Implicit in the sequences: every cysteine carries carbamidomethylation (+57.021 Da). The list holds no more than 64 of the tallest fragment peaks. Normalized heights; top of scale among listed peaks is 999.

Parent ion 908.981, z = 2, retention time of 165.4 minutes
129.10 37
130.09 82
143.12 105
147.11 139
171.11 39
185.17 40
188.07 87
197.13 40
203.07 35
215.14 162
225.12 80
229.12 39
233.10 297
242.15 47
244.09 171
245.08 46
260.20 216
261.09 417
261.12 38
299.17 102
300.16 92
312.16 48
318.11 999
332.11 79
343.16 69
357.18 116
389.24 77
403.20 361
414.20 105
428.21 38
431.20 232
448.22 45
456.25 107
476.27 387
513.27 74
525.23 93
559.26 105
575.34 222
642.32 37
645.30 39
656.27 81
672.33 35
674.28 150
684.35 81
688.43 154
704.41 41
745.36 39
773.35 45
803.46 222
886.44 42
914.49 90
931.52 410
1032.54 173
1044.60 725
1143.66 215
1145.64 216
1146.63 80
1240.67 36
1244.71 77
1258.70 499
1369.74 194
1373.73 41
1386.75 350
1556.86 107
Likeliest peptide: MEGLQDVIQDIVSEIK
Posterior probability: 99%
Modifications: none | Formula: C78H133N19O28S | Monoisotopic mass: 1815.9288 Da | Share of listed intensity explained: 80% | Backbone bonds with an ion: 14 of 15 | Protein match: Vitellogenin (NEMVEDRAFT_v1g205229, A7S177) | Residues: 768-783 | Protein's organism: Nematostella vectensis | Residues whose order the peaks leave open: M1-E2
Fragment ions: y1 (147.11) | y2 (260.20) | y3 (389.24) | y4 (476.27) | y5 (575.34) | y6 (688.43) | y7 (803.46) | y8 (931.52) | y9 (1044.60) | y10 (1143.66) | y11 (1258.70) | y12 (1386.75) | y14 (1556.86) | b2 (261.09) | b3 (318.11) | b4 (431.20) | b5 (559.26) | b6 (674.28) | b7 (773.35) | b8 (886.44) | y1-H2O (129.10) | y1-NH3 (130.09) | y8-NH3 (914.49) | b6-H2O (656.27) | a2 (233.10) | a4 (403.20) | a7 (745.36) | internal-GL-CO (143.12) | internal-GL (171.11) | internal-DI (229.12) | internal-LQ (242.15) | internal-QD (244.09) | internal-GLQ (299.17) | internal-EGL (300.16) | internal-QDV (343.16) | internal-LQD (357.18) | internal-GLQD (414.20) | internal-EGLQ (428.21) | internal-LQDV (456.25)

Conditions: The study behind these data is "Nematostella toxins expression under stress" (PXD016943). The sample originates from Nematostella vectensis. Proteins were cut into peptides with trypsin. The peptide ions were fragmented by HCD; the mass spectrometer was Q Exactive.